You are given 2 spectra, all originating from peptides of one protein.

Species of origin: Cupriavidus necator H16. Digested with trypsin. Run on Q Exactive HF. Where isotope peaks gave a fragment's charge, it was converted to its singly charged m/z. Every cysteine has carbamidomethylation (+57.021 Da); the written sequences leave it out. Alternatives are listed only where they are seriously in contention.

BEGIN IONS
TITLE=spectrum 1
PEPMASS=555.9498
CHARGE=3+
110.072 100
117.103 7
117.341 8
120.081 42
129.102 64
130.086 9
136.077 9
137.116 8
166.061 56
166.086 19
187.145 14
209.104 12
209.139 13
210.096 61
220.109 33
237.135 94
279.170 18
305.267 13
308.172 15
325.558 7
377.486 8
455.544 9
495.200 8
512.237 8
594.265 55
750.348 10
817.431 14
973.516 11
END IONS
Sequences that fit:
1) VHAGDNVGVGKDHTLF: 99%
Explained peaks:
- immonium H, 110.07
- b2+, 237.14
- b6+, 594.27
- immonium F, 120.08
- y1+, 166.09
- y2+, 279.17
- b3+, 308.17
- y7+, 817.43
- a2+, 209.14
- internal-HA, 209.10
- y9+, 973.52
- b8+, 750.35

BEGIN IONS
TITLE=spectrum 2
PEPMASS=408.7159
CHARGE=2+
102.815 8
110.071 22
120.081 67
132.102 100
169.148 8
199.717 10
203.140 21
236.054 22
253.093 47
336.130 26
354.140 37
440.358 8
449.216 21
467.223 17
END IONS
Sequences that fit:
1) DHTLFAL: 99%
Explained peaks:
- y1+, 132.10
- immonium F, 120.08
- b2+, 253.09
- b3+, 354.14
- b3-H2O+, 336.13
- immonium H, 110.07
- b4-H2O+, 449.22
- y2+, 203.14
- b4+, 467.22

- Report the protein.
  Large ribosomal subunit protein bL27 (rpmA, Q0K6P5).

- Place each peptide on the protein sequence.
  VHAGDNVGVGKDHTLF (45-60), DHTLFAL (56-62).

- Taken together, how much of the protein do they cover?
  The peptides cover 18 of the 86 residues, i.e. 21%.